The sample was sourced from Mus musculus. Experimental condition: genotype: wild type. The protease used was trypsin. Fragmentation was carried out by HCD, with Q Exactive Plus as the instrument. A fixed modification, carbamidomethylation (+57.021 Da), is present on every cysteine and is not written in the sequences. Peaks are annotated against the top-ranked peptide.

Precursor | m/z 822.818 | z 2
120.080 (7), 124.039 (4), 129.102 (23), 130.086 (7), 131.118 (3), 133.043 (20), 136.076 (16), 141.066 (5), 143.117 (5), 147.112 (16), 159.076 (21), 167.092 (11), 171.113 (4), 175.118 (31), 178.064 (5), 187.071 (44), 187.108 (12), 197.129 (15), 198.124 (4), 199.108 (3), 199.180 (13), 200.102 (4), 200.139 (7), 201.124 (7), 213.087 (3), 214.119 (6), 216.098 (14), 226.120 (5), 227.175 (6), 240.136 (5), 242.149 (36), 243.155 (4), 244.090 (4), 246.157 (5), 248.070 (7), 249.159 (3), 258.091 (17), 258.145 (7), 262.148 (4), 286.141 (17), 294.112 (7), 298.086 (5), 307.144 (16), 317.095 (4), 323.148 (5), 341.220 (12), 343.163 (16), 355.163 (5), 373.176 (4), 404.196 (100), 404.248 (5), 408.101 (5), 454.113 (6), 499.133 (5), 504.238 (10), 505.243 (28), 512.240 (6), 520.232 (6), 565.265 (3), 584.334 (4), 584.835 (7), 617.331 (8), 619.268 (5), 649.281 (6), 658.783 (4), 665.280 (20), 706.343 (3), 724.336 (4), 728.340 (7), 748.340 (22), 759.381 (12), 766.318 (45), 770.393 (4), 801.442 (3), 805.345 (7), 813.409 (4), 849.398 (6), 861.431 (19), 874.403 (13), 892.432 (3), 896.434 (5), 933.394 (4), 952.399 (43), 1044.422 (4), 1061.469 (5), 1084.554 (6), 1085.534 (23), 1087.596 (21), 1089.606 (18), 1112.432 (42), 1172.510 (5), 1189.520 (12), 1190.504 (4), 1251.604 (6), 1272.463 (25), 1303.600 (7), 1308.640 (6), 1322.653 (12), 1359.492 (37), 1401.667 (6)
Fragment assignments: 147.112 [y1 +K], 307.144 [y2 +C], 404.196 [y3 +P], 505.243 [y4 +T], 665.280 [y5 +C], 766.318 [y6 +T], 952.399 [y7 +W], 1112.432 [y8 +C], 1272.463 [y9 +C], 1359.492 [y10 +S], 187.071 [b2 +GE], 286.141 [b3 +V], 373.176 [b4 +S], 129.102 [y1-H2O], 130.086 [y1-NH3], 355.163 [b4-H2O], 159.076 [a2], 258.145 [a3], 171.113 [internal-TP-CO], 187.108 [internal-VS], 199.108 [internal-TP], 248.070 [internal-SC], 258.091 [internal-PC], 408.101 [internal-SCC], 133.043 [imm(C(cam))]
Suggested sequence: GEVSCCWTCTPCK
Reliability: almost certain, 99%
Molecular formula: C65H101N19O23S4; Intensity explained: 48%; Backbone bonds with an ion: 11 of 12; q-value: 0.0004; Organism: Mus musculus; Precursor neutral mass: 1643.621 Da; Stretches of unproven order: G1-E2
Probably co-isolated: IQVLQQQADDAEER [z=2] - 175.118 [y1], 242.149 [b2], 341.220 [b3], 504.238 [y4], 619.268 [y5], 933.394 [y8], 1401.667 [y12]